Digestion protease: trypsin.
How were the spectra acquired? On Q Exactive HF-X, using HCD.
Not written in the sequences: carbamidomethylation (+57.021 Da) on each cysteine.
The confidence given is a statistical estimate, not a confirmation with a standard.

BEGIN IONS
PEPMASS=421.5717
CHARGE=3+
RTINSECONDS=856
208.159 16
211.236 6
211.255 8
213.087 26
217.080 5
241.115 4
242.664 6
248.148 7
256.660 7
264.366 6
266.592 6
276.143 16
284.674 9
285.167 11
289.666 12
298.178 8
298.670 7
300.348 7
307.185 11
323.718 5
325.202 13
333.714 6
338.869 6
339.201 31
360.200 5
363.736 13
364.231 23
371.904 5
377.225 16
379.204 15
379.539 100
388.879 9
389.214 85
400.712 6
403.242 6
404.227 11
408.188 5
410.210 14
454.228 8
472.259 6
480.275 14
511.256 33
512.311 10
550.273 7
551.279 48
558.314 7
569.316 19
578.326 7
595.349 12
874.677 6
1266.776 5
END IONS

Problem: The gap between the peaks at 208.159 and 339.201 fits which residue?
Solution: With a residue mass of 131.040, methionine (M) matches the gap of 131.042.

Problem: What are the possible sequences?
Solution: K[Label:2H(4)]EIHTVPDMGK[Label:2H(4)] (prob. 0.99)

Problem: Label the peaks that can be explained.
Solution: 208.159: y2, 248.148: b4-NH3++, 256.660: b4++, 276.143: y5++, 298.178: b5-H2O++, 298.670: b5-NH3++, 307.185: b5++, 339.201: y3, 454.228: y4, 512.311: b4, 551.279: y5, 595.349: b5-H2O

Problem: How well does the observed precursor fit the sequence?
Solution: Calc. m/z 421.5720, error -0.6 ppm.

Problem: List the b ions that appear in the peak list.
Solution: b4 and b5.

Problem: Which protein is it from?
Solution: Serine/threonine-protein phosphatase 2A activator (PTPA, Q15257), residues 28 to 38.

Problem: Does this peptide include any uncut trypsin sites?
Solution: None present.